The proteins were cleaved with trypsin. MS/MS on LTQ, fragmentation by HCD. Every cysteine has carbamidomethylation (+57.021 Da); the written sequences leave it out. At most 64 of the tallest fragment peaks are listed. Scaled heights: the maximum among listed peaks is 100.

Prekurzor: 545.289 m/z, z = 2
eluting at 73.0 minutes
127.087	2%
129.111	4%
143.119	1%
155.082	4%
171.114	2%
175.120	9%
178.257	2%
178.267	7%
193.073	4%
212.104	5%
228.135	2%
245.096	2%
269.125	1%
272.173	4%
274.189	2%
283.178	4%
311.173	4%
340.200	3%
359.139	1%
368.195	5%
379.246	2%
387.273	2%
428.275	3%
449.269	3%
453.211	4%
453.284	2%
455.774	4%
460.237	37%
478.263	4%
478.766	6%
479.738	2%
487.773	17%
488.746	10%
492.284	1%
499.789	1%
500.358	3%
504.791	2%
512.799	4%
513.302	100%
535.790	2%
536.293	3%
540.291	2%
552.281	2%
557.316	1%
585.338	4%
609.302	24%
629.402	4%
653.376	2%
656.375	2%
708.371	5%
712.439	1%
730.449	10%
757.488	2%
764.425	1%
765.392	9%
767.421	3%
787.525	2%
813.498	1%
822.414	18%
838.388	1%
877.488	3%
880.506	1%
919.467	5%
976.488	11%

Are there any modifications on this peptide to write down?
No modification to report.

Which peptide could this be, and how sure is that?
IGPGGVGVYDR, 99%

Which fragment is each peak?
- a2, 143.12
- b2, 171.11
- y1, 175.12
- GPG internal, 212.10
- GPGG internal, 269.13
- PGGV internal, 311.17
- PGGVG internal, 368.20
- y3, 453.21
- y9(2+), 460.24
- y10-H2O(2+), 479.74
- y10(2+), 488.75
- y4, 552.28
- y5, 609.30
- y6, 708.37
- y7, 765.39
- y8, 822.41
- y9, 919.47
- y10, 976.49

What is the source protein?
Hypothetical conserved protein (RHE_CH01087, Q2KB91), residues 34 to 44.